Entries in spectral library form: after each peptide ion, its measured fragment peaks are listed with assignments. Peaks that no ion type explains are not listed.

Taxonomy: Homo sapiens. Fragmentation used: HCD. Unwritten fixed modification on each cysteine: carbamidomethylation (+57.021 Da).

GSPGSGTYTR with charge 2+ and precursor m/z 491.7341
117.066,1 (a(2))|145.061,2 (b(2))|155.082,2 (int PG)|242.114,1 (b(3))|410.702,11 (y(8)-18^2)
419.707,100 (y(8)^2)|463.224,1 (y(9)^2)|482.729,5 (prec-18^2)|540.278,1 (y(4))|597.301,4 (y(5))
684.333,5 (y(6))|741.354,10 (y(7))|838.407,6 (y(8))
Probability correct: 99%

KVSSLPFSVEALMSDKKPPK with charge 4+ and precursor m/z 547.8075
120.081,36 (imm. F)|129.102,21 (y(1)-18)|147.113,11 (y(1))|207.113,100 (int FS-28)|235.107,27 (int FS)
244.166,12 (y(2))|341.218,57 (y(3))|402.234,12 (b(4))|487.323,16 (a(5))|497.309,14 (b(5)-18)
515.319,96 (b(5))|557.818,21 (y(10)^2)|558.635,14 (y(15)^3)|558.971,16 (y(15)^3+i)|613.330,19 (y(11)-18^2)
622.333,49 (y(11)^2)|671.877,14 (y(12)^2)|706.378,11 (y(13)-18^2)|706.884,12 (y(13)-18^2+i)|715.388,47 (y(13)^2)
759.439,14 (b(7))|788.924,20 (y(14)^2)|789.425,22 (y(14)^2+i)|799.471,18 (y(7))|828.454,15 (b(8)-18)
930.506,16 (y(8))
Probability correct: 99%